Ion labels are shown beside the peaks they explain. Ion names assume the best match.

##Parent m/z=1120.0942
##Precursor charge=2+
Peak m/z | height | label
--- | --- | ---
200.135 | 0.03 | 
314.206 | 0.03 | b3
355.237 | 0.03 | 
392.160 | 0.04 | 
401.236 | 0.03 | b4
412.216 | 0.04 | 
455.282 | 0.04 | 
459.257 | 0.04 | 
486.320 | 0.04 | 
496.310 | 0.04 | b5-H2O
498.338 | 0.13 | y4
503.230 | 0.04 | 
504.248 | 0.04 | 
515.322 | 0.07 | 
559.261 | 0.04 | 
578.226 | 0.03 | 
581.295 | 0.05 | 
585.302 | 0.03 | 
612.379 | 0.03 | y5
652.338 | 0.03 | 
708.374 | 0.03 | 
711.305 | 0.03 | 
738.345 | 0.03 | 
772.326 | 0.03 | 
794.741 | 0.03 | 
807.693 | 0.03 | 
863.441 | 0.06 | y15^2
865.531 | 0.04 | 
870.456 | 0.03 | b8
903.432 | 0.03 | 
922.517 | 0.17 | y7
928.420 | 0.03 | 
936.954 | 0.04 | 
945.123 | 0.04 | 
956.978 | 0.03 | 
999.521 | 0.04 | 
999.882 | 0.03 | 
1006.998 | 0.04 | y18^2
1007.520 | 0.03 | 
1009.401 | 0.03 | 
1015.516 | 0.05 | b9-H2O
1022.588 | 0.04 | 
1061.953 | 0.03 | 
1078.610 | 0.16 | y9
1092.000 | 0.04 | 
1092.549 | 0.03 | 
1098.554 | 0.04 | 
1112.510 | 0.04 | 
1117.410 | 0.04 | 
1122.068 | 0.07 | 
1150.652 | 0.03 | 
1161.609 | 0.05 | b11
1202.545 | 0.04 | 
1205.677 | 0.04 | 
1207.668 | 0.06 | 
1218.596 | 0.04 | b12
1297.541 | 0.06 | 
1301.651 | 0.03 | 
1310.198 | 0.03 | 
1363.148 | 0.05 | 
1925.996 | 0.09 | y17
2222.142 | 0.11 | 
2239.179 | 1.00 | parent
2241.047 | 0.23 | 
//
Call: IISSIQNNYGAGVYFNPLIR 99%
PTMs: none; Theoretical neutral mass: 2238.1797 Da; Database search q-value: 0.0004; Protein: Phosphatidate cytidylyltransferase, mitochondrial (Tamm41, Q3TUH1); Protein positions: 83-102; Observed mass: 2238.174 Da; Order taken from the database: Q6-N8, Y9-A11, Y14-F15, P17-R20

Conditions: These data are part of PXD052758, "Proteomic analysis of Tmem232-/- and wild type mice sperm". The biological material was derived from Mus musculus. Sample conditions: material: sperm from caudal epididymis; time: 8 weeks old; multiplexed genotypes: Tmem232 knockout and wild type. Cleavage enzyme: trypsin. MS used: timsTOF Pro. Charge deconvolution was applied to those fragments whose charge was readable.